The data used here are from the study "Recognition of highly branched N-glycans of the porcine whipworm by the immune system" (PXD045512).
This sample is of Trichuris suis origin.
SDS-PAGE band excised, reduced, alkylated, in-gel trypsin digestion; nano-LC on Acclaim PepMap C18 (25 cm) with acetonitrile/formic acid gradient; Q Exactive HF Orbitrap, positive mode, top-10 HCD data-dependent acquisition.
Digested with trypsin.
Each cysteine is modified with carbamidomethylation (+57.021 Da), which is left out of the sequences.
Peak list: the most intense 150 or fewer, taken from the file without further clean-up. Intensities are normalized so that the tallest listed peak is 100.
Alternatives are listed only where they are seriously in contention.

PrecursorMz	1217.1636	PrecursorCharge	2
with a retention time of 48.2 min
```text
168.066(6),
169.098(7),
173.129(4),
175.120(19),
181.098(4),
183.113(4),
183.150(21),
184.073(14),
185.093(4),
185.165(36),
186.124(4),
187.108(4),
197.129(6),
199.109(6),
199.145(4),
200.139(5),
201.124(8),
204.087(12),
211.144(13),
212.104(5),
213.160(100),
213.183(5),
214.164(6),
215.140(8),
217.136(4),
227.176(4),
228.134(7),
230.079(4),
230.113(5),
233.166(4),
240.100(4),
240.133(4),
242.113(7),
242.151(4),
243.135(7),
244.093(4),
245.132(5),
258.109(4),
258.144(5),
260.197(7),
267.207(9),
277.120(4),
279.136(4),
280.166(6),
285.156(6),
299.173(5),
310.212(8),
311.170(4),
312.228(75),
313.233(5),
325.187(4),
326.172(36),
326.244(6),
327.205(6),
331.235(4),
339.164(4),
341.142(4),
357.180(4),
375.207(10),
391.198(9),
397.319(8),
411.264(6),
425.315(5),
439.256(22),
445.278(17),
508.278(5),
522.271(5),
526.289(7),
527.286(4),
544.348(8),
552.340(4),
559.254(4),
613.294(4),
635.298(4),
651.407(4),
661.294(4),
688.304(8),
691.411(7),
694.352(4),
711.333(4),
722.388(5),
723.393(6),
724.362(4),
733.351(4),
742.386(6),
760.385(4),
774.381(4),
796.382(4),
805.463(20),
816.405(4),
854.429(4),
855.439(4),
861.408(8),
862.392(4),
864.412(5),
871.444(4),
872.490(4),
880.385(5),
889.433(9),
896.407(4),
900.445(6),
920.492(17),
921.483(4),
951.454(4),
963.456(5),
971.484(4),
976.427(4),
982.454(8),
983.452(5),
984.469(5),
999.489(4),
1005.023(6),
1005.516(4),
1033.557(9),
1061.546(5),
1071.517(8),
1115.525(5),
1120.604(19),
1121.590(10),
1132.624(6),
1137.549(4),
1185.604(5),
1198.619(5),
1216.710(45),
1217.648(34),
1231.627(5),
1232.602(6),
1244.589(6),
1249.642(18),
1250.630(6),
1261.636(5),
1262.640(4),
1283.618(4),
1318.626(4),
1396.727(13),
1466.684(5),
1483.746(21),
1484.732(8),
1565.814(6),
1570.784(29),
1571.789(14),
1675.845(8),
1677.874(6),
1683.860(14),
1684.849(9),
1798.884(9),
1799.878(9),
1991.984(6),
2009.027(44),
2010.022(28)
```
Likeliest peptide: LVVLPLDLSSFESIDNFVNALK, very high
Modifications: none
Molecular formula: C113H181N25O34
Error: -3.1 ppm
Fragment matches: int(LS-CO) 173.13, int(LS-H2O) 183.11, int(LP-CO) 183.15, a2 185.17, int(VV) 199.15, int(LS) 201.12, int(LP) 211.14, b2 213.16, b2 iso1 214.16, int(DN) 230.08, y2 260.20, int(FE) 277.12, int(VNA) 285.16, int(NAL) 299.17, int(VLP) 310.21, b3 312.23, b3 iso1 313.23, int(PLD) 326.17, y3 331.24, a4 397.32, b4 425.32, int(LPLD) 439.26, y4 445.28, int(PLDLS) 526.29, y5 544.35, y6 691.41, y13++ 742.39, y7 805.46, y8 920.49, y18++ 1005.02, y18++ iso1 1005.52, y9 1033.56, y19++ 1061.55, y10 1120.60, y11-H2O 1231.63, y11-NH3 1232.60, y11 1249.64, y12 1396.73, y13 1483.75, y14 1570.78, y14 iso1 1571.79, y15 1683.86, y15 iso1 1684.85, y16 1798.88, y16 iso1 1799.88, y18-NH3 1991.98, y18 2009.03, y18 iso1 2010.02